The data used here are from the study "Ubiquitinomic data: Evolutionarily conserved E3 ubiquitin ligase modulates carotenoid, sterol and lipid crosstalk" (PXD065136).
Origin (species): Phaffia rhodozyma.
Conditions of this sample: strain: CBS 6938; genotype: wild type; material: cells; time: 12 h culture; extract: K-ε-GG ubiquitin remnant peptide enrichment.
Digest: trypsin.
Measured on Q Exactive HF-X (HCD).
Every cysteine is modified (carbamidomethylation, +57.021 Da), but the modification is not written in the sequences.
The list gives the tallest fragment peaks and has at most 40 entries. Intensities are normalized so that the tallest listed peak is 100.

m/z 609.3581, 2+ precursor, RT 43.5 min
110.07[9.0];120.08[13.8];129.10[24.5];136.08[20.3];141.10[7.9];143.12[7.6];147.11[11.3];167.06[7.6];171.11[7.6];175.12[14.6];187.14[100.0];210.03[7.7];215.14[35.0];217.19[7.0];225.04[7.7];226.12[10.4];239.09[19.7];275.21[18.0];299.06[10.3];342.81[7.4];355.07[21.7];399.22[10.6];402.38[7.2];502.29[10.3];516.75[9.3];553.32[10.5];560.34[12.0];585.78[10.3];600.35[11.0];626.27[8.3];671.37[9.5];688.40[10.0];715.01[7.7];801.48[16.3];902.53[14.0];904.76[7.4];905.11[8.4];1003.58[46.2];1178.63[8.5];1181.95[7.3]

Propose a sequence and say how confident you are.
TLTTLQGLDKK [99%]

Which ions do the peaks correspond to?
129.10 = y1-H2O; 143.12 = internal GL-CO; 147.11 = y1; 171.11 = internal GL; 187.14 = a2; 215.14 = b2; 275.21 = y2; 399.22 = b4-H2O; 502.29 = y9++; 560.34 = y5; 600.35 = parent-H2O++; 671.37 = y6-NH3; 688.40 = y6; 801.48 = y7; 902.53 = y8; 1003.58 = y9